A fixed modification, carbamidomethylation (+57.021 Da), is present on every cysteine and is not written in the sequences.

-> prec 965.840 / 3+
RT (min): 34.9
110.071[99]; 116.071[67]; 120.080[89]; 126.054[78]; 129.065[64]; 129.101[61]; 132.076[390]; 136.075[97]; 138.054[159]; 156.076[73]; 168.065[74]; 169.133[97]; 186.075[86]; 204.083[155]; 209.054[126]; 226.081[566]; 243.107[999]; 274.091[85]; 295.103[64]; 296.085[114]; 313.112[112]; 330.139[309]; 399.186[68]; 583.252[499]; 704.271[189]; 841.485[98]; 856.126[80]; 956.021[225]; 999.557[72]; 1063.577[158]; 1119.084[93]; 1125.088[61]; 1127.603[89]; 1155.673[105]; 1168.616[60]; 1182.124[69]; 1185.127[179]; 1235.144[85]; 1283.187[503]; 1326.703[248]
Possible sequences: {"NQSPVDQGATGASQGLLDRKEVLGGVIAGG via the M+1 peak": "strong, 90%"}
Modified residues: none
Formula: C121H204N38O44
Theoretical neutral mass: 2893.4894 Da
Protein match: Syndecan-1 (SDC1, P18827)
Position in protein: 231-260
Protein's organism: Homo sapiens
Observed mass: 2894.498 Da (M+1 peak)
Order not shown by the fragments: N1-Q2, P4-V5, G8-A9, T10-S13, Q14-D18, R19-G30
Ion assignments:
1155.673,y12
841.485,y17++
999.557,y21++
1063.577,y23++
1127.603,y24++
1185.127,y25++
1283.187,y27++
1326.703,y28++
243.107,b2
330.139,b3
1119.084,y24-NH3++
226.081,b2-NH3
313.112,b3-NH3
129.065,int. GA
399.186,int. SPVD

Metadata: The sample originates from Homo sapiens. Sample conditions: material: urine; clinical group: healthy; extract: endogenous peptide fraction (ultrafiltrate); fraction: fraction 7-9; method: LC-MS/MS, Q Exactive. Method used for fragmentation: HCD.